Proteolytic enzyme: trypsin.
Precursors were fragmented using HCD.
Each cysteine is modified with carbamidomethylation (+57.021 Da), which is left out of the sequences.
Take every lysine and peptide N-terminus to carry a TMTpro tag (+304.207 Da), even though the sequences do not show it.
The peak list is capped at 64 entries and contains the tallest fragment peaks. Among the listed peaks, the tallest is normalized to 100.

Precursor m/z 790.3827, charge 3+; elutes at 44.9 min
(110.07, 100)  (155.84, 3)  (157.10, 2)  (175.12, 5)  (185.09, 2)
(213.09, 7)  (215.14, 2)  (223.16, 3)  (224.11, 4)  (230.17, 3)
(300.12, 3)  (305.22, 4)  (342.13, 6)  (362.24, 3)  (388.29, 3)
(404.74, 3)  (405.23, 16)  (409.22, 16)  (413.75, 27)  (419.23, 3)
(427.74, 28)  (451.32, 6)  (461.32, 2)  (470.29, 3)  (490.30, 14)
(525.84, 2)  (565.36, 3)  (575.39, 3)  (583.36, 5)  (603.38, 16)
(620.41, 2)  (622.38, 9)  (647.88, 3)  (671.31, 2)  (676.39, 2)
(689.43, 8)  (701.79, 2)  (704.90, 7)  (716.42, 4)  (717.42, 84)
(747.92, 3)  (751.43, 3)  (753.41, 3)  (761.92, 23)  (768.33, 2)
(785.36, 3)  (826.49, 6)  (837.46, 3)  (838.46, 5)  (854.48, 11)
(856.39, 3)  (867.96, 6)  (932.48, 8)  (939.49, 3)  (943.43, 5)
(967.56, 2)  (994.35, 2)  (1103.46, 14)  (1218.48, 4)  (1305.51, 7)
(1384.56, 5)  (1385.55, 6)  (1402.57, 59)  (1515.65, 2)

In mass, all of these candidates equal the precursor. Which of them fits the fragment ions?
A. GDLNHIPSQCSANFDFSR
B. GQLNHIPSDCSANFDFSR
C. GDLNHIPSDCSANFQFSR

B = GQLNHIPSDCSANFDFSR. Totals of matched b and y ions: 8 for A, 19 for B and 3 for C.

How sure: 99%
Matched peaks: {"imm. H": 110.07, "internal PS-CO": 157.10, "y1": 175.12, "internal PS": 185.09, "internal PSD": 300.12, "tag ion": 305.22, "b1": 362.24, "y3": 409.22, "b5-NH3^2": 419.23, "b5^2": 427.74, "b2": 490.30, "a3": 575.39, "b3": 603.38, "y5": 671.31, "a4": 689.43, "y12^2": 701.79, "b4": 717.42, "y6-NH3": 768.33, "y6": 785.36, "a5": 826.49, "b5-NH3": 837.46, "b5": 854.48, "y7": 856.39, "y8": 943.43, "b6": 967.56, "y9": 1103.46, "y10": 1218.48, "y11": 1305.51, "y12-H2O": 1384.56, "y12-NH3": 1385.55, "y12": 1402.57, "y13": 1515.65}